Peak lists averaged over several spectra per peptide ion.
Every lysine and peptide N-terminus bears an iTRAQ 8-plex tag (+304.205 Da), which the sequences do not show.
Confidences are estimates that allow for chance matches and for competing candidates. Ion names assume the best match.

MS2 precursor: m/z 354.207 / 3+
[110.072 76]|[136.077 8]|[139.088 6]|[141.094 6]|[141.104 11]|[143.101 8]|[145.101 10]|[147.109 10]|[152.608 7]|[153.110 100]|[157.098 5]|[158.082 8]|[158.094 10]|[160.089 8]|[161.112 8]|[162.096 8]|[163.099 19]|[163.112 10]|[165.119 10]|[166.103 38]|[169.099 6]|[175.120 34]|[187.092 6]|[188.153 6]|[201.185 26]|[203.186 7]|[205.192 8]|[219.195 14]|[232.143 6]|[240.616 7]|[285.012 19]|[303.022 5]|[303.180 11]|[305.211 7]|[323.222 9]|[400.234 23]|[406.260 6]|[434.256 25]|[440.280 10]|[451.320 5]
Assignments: y1-NH3 at 158.094, y1 at 175.120, y2 at 232.143, y3 at 303.180, intact tag at 305.211, y4 at 400.234, a1 at 406.260, b1 at 434.256
Leading candidate: ELNPAGR (0.99)
Chemical formula: C38[13C]7H77N14[15N]O14; Monoisotopic mass: 1059.5980 Da; Backbone bonds with an ion: 5 of 6; From protein: Formyltetrahydrofolate deformylase (purU, P37051); Residues: 78-84; Taxon: Escherichia coli; Residues whose order the peaks leave open: L2-N3

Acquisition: The sample originates from Escherichia coli. Fragmentation by HCD.